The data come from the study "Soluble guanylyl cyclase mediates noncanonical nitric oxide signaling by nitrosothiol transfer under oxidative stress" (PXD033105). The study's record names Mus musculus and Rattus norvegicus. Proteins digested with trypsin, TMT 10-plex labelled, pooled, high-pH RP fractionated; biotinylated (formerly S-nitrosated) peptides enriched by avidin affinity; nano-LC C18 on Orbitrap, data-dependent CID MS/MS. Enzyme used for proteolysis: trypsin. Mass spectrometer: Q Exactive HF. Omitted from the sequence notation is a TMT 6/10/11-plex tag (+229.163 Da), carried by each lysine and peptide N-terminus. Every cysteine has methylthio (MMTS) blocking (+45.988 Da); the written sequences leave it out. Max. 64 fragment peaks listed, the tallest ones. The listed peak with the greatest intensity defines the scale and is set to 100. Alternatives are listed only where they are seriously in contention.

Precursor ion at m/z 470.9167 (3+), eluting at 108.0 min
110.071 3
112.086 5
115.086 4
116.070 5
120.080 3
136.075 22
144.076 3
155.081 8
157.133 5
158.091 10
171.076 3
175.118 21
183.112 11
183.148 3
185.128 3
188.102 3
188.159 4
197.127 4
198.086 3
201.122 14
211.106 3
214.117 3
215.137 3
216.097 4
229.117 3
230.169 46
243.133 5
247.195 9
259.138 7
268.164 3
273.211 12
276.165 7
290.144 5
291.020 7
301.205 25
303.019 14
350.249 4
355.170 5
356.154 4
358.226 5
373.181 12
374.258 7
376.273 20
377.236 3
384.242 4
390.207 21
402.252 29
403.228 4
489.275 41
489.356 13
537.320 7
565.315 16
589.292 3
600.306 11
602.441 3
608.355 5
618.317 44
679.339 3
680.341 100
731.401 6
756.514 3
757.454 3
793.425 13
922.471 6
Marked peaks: 175.118 = y1+ +R, 276.165 = y2+ +T, 390.207 = y3+ +N, 489.275 = y4+ +V, 618.317 = y5+ +E, 731.401 = y6+ +I, 301.205 = b1+ +A, 402.252 = b2+ +T, 565.315 = b3+ +Y, 680.341 = b4+ +D, 793.425 = b5+ +I, 922.471 = b6+ +E, 158.091 = y1-NH3+, 259.138 = y2-NH3+, 373.181 = y3-NH3+, 600.306 = y5-H2O+, 384.242 = b2-H2O+, 273.211 = a1+, 374.258 = a2+, 537.320 = a3+, 188.102 = internal-NT-CO, 198.086 = internal-NT-H2O, 201.122 = internal-DI-CO, 214.117 = internal-VN, 215.137 = internal-IE-CO, 216.097 = internal-NT, 229.117 = internal-DI, 243.133 = internal-IE, 112.086 = immonium R-NH3, 136.075 = immonium Y, 230.169 = whole tag
Candidates:
1. ATYDIEVNTR 99%
Elemental formula: C58[13C]4H100N15[15N]O21
Theoretical neutral mass: 1409.7353 Da
Bond coverage: 9 of 9
Residues whose order the peaks leave open: none